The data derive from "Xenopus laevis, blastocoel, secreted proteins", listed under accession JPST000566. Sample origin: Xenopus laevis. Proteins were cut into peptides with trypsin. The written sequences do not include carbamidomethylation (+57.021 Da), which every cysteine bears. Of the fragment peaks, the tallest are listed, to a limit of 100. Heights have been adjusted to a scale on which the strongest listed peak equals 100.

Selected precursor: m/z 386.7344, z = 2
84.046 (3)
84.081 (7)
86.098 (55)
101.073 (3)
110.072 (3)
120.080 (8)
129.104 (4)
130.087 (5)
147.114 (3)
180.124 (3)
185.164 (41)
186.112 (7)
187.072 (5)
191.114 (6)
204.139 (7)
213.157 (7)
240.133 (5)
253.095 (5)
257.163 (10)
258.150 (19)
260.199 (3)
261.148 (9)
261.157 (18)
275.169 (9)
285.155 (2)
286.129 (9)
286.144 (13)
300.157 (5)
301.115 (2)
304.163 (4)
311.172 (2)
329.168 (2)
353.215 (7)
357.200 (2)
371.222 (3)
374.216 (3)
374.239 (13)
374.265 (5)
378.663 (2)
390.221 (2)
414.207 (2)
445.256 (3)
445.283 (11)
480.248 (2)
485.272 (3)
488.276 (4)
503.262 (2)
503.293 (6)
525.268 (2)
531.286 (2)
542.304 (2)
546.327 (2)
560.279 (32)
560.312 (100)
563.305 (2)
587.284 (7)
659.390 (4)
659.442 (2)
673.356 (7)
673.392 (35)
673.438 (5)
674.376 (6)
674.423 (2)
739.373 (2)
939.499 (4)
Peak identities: 147.11 y1 +K | 204.14 y2 +G | 261.16 y3 +G | 374.24 y4 +L | 503.29 y5 +E | 560.31 y6 +G | 673.39 y7 +I | 213.16 b2 +VI | 129.10 y1-H2O | 130.09 y1-NH3 | 357.20 y4-NH3 | 485.27 y5-H2O | 542.30 y6-H2O | 185.16 a2 | 187.07 int GE | 300.16 int IGE | 84.05 immonium E-H2O | 84.08 immonium K-NH3 | 86.10 immonium L/I
Sequence: VIGELGGK (65%); or VLDGIQK (35%)
Measured neutral mass: 771.454 Da